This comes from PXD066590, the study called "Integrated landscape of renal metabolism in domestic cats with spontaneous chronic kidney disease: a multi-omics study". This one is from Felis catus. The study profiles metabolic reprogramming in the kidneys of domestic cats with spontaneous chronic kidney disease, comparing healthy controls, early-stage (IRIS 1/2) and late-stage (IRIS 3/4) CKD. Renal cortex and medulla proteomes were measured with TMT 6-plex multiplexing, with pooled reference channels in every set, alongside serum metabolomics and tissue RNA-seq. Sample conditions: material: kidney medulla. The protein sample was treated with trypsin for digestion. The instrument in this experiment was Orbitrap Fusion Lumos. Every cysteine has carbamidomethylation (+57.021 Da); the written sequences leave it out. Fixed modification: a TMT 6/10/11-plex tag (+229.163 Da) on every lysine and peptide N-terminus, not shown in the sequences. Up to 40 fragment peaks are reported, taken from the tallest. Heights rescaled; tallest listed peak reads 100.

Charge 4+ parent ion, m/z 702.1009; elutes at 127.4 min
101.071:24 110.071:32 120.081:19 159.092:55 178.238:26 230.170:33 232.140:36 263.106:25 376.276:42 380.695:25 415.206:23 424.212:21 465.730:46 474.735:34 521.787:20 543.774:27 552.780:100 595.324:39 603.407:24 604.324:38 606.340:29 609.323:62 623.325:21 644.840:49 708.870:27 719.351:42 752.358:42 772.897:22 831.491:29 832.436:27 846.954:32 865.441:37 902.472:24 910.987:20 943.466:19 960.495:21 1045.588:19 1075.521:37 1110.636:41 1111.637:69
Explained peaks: y5 (604.324) | y6 (719.351) | y7 (832.436) | y8 (960.495) | y9 (1075.521) | b3 (623.325) | b4^2 (380.695) | b5^2 (424.212) | b6^2 (474.735) | b8^2 (552.780) | b9^2 (609.323) | b10^2 (644.840) | b11^2 (708.870) | b12^2 (772.897) | y8-NH3 (943.466) | b5-H2O^2 (415.206) | b6-H2O^2 (465.730) | b8-H2O^2 (543.774) | a3 (595.324) | imm. Q (101.071) | imm. H (110.071) | imm. W (159.092) | intact tag (230.170)
Possible sequences:
1. YTEHSTVGLAQQWDQLDQLGMR	almost certain, 99%
Mods: only the fixed ones | Chemical formula: C119[13C]4H190N33[15N]O39S | Precursor error: -0.3 ppm | Matched intensity: 61% | Bonds covered: 14 of 21 | From protein: Spectrin alpha, non-erythrocytic 1 (SPTAN1, A0ABI8AFI9) | Position in protein: 2308-2329 | Taxon: Felis catus